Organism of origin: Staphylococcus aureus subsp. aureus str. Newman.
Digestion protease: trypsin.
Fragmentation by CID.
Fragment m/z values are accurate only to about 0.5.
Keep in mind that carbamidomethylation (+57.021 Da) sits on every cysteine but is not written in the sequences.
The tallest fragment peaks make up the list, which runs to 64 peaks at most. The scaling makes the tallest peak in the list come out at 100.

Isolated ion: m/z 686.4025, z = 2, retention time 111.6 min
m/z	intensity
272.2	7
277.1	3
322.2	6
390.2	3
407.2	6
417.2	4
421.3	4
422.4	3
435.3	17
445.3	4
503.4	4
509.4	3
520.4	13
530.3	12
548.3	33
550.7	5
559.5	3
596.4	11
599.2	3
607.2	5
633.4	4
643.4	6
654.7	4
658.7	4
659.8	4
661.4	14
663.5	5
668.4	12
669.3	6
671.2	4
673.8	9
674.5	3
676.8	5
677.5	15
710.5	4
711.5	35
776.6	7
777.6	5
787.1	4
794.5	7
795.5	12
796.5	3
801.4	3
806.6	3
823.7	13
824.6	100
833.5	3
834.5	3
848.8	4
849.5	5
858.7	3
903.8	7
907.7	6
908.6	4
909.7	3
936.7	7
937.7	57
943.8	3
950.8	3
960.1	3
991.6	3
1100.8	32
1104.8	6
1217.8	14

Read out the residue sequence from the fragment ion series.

With m/z 686.4025 and charge 2+, the precursor has a neutral mass of 1370.790 Da.

y ladder, starting at 19.018 for water plus a proton, read from the C-terminus:
y? 509.4: +490.4 = a gap that this step does not resolve
y? 596.4: +87.0 = S
y? 711.5: +115.1 = D
y? 824.6: +113.1 = L/I
y? 937.7: +113.1 = L/I
y? 1100.8: +163.1 = Y
From the last y ion up to MH+: 271.0 = tentatively D + R, order unknown

We read the b series from the N-terminus, starting from a proton (1.007):
b? 272.2: +271.2 = tentatively D + R, order unknown
b? 435.3: +163.1 = Y
b? 548.3: +113.0 = L/I
b? 661.4: +113.1 = L/I
b? 776.6: +115.2 = D
b? 991.6: +215.0 = tentatively K/Q + S, or N + T, order unknown
b? 1104.8: +113.2 = L/I
b? 1217.8: +113.0 = L/I
Remainder from the last b ion to MH+ minus water: 136.0 = a gap that this step does not resolve

Given the precursor mass, the b ion at 991.6 and the y ion at 509.4 break bonds that are 128.2 apart: K/Q

What the steps support is [271.2]YLLDS(K/Q)LL[136.0]; they leave the rest open. L = Leu or Ile.

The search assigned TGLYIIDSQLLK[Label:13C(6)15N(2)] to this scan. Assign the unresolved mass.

The gap of 271.2 is TGL, calculated 271.153.
The gap of 136.0 is K[Label:13C(6)15N(2)], calculated 136.109.
Whole peptide: calculated 1370.790 Da, measured 1370.790.

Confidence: 0.99
Assignments: 272.2 (b3) | 407.2 (a4) | 417.2 (b4-H2O) | 435.3 (b4) | 509.4 (y4) | 520.4 (a5) | 530.3 (b5-H2O) | 548.3 (b5) | 596.4 (y5) | 633.4 (a6) | 643.4 (b6-H2O) | 661.4 (b6) | 677.5 (prec-H2O 2+) | 711.5 (y6) | 776.6 (b7) | 777.6 (b7 isotope) | 806.6 (y7-H2O) | 824.6 (y7) | 937.7 (y8) | 991.6 (b9) | 1100.8 (y9) | 1104.8 (b10) | 1217.8 (b11)